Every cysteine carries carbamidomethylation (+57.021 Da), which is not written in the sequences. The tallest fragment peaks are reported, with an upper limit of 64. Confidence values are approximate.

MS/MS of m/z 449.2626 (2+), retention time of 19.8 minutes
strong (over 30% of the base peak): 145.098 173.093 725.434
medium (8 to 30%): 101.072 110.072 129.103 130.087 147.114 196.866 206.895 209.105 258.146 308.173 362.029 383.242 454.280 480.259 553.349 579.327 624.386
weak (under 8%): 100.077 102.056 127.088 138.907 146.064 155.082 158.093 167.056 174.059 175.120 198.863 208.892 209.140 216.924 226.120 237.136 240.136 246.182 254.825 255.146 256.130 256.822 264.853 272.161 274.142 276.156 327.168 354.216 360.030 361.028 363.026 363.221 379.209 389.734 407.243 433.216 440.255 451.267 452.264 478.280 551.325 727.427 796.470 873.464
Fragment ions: [(110.072, "Imm-H"), (129.103, "y1-H2O"), (130.087, "y1-NH3"), (145.098, "a2"), (147.114, "y1"), (155.082, "b2-H2O"), (173.093, "b2"), (209.105, "int AH"), (209.140, "int HV-CO"), (237.136, "int HV"), (246.182, "y2"), (256.130, "b3-H2O"), (272.161, "int TAV"), (274.142, "b3"), (308.173, "int VAH"), (327.168, "b4-H2O"), (354.216, "y7-H2O^2+"), (363.221, "y7^2+"), (379.209, "int AVAH"), (383.242, "y3"), (389.734, "y8-H2O^2+"), (407.243, "int VAHV"), (440.255, "prec-H2O^2+"), (454.280, "y4"), (553.349, "y5"), (624.386, "y6"), (725.434, "y7"), (796.470, "y8")]
Top hit: TATAVAHVK [almost certain]
Mods: none | Error: +3.0 ppm | Bonds covered: 8 of 8 | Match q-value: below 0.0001 | Protein: Small ribosomal subunit protein uS9 (RPS16A, A0A1D8PCW6) | Position in protein: 14-22 | Order not shown by the fragments: none

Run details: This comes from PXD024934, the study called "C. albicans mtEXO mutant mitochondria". In terms of species, the sample is from Candida albicans. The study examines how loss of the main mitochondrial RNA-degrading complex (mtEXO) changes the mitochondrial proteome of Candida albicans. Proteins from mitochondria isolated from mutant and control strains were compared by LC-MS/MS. The sample: material: isolated mitochondria; extract: FASP trypsin digest. The proteins were cleaved with trypsin. Fragmentation by HCD; spectra measured on LTQ Orbitrap Elite.